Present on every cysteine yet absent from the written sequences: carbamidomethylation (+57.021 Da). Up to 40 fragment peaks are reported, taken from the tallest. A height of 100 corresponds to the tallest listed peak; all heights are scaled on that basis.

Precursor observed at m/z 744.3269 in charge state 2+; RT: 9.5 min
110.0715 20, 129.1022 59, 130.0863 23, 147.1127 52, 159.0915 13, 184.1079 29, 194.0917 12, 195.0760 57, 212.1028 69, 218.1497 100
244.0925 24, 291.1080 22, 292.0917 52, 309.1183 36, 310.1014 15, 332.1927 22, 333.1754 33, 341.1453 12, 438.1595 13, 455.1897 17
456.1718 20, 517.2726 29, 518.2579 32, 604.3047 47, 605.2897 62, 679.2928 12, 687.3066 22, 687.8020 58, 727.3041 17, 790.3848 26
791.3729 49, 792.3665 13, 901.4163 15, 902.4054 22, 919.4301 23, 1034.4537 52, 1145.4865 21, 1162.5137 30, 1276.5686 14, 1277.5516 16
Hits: {"NPNQDQWSGQN[Deamidated]AK": "70%", "NPNQDQWSGQ[Deamidated]NAK": "20%", "NPNQDQ[Deamidated]WSGQNAK": "5%"}
Too few site-determining ions to place the modification firmly.
Organism: Homo sapiens | Neutral mass: 1486.639 Da
Identified fragments under the best match:
147.1127	y1
218.1497	y2
333.1754	y3
518.2579	y5
605.2897	y6
791.3729	y7
919.4301	y8
1034.4537	y9
1162.5137	y10
687.3066	y12^2+
212.1028	b2
129.1022	y1-H2O
130.0863	y1-NH3
901.4163	y8-H2O
902.4054	y8-NH3
1145.4865	y10-NH3
194.0917	b2-H2O
195.0760	b2-NH3
309.1183	b3-NH3
184.1079	a2
244.0925	int QD
455.1897	int PNQD
159.0915	Imm-W

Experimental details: Organism: Homo sapiens. Sample conditions: material: seminal plasma. Peptide fragmentation: HCD.